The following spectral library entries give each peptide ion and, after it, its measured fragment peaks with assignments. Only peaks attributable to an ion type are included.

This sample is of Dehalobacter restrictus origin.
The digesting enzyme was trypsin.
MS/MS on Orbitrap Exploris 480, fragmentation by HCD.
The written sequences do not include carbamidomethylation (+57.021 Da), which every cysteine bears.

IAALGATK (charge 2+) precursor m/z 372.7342
(129.102, 44) y1-H2O
(130.086, 27) y1-NH3
(147.113, 37) y1
(157.133, 65) a2
(185.128, 47) b2
(230.150, 10) y2-H2O
(242.150, 13) internal ALG
(248.161, 33) y2
(256.165, 10) b3
(313.187, 11) internal AALG
(319.197, 13) y3
(376.219, 44) y4
(489.303, 31) y5
(542.328, 8) y6-H2O
(560.340, 80) y6
(631.377, 100) y7
Posterior probability: 0.99

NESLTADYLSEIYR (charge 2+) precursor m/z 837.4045
(136.076, 3) imm(Y)
(173.128, 8) internal SL-CO
(175.119, 14) y1
(201.123, 6) internal SL
(215.139, 3) internal LT
(216.098, 33) a2
(226.082, 25) b2-H2O
(227.066, 9) b2-NH3
(244.093, 80) b2
(284.161, 5) internal SLT-H2O
(288.119, 5) internal TAD
(302.171, 6) internal SLT
(313.114, 63) b3-H2O
(314.098, 5) b3-NH3
(321.156, 4) y2-NH3
(331.125, 27) b3
(338.182, 11) y2
(426.198, 15) b4-H2O
(451.266, 12) y3
(527.246, 4) b5-H2O
(545.257, 3) b5
(580.311, 8) y4
(667.341, 32) y5
(780.424, 27) y6
(943.487, 56) y7
(1058.515, 58) y8
(1129.552, 66) y9
(1212.588, 4) y10-H2O
(1230.599, 100) y10
(1343.684, 27) y11
(1412.706, 4) y12-H2O
(1430.715, 37) y12
Posterior probability: 0.99

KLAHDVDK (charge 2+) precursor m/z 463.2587
(110.071, 12) imm(H)
(129.102, 100) y1-H2O
(130.086, 22) y1-NH3
(147.113, 26) y1
(209.103, 9) internal AH
(224.176, 4) b2-H2O
(225.160, 4) b2-NH3
(242.187, 5) b2
(244.130, 4) y2-H2O
(253.094, 9) internal HD
(262.140, 20) y2
(307.150, 4) y5²⁺
(322.188, 6) internal LAH
(324.130, 19) internal AHD
(342.670, 5) y6²⁺
(352.162, 4) internal HDV
(361.208, 12) y3
(381.693, 5) b7-NH3²⁺
(390.208, 4) b7²⁺
(399.211, 4) y7²⁺
(423.199, 14) internal AHDV
(437.214, 12) internal LAHD
(450.282, 6) b4
(454.746, 14) precursor-NH3²⁺
(467.188, 12) internal HDVD
(476.235, 19) y4
(548.281, 7) b5-NH3
(565.309, 13) b5
(613.294, 23) y5
(664.376, 6) b6
(666.320, 5) y6-H2O
(684.330, 61) y6
(779.404, 18) b7
(797.415, 45) y7
Posterior probability: 0.99

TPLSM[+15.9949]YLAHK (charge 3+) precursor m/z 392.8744
(110.071, 48) imm(H)
(129.102, 60) y1-H2O
(130.086, 48) y1-NH3
(136.076, 100) imm(Y)
(147.113, 78) y1
(171.113, 32) a2
(284.171, 27) y2
(355.209, 56) y3
(468.293, 18) y4
(631.356, 28) y5
(801.422, 20) y7-CH4SO
Posterior probability: 0.99